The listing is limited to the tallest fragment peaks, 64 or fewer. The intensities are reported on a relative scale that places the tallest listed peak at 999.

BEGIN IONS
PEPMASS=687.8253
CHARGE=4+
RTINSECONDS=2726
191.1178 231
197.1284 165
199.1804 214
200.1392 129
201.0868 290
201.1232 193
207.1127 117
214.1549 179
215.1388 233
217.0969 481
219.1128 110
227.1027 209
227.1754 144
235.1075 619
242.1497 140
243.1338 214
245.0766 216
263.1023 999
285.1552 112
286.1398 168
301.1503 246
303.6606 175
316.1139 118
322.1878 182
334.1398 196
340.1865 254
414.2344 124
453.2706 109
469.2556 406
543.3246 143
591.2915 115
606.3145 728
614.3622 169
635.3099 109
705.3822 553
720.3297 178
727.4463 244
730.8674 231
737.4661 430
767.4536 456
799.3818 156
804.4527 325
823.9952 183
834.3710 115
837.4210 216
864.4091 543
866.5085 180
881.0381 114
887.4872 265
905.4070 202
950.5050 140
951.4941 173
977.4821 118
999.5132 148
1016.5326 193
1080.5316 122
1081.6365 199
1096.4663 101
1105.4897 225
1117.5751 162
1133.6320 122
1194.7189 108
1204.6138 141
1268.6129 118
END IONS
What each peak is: 322.19 (y2 +FR), 469.26 (y3 +F), 606.31 (y4 +H), 303.66 (y4++), 705.38 (y5 +V), 804.45 (y6 +V), 951.49 (y7 +M[Oxidation]), 1080.53 (y8 +E), 591.29 (y9++ +T), 1268.61 (y10 +S), 263.10 (b2 +FD), 334.14 (b3 +A), 1096.47 (b9), 887.49 (y7-CH4SO), 1016.53 (y8-CH4SO), 1117.58 (y9-CH4SO), 1204.61 (y10-CH4SO), 235.11 (a2), 285.16 (internal QVG), 286.14 (internal GDL), 316.11 (internal DAE)
Proposed sequence: FDAEFSRDQVGDLSTEM[Oxidation]VVHFFR (confidence 99%)
Mods: oxidation on M17
Elemental formula: C122H178N32O39S
Explained intensity: 41%
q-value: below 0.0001
Source protein: Histidine biosynthesis bifunctional protein HisB (hisB, B6EJ90)
Position in protein: 283-305
Taxon: Aliivibrio salmonicida
Measured neutral mass: 2747.272 Da

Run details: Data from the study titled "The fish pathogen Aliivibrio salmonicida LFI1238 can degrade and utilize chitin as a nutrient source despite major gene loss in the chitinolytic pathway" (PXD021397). Organism: Aliivibrio salmonicida LFI1238. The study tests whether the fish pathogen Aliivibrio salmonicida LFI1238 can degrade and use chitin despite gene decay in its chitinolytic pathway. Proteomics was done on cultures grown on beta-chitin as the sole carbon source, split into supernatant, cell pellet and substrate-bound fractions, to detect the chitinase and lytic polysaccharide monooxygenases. Conditions of this sample: strain: LFI1238; medium: minimal medium with 1% beta-chitin as sole carbon source; time: mid-exponential phase. The sample was digested using trypsin. The instrument was Q Exactive, and the fragmentation method was HCD.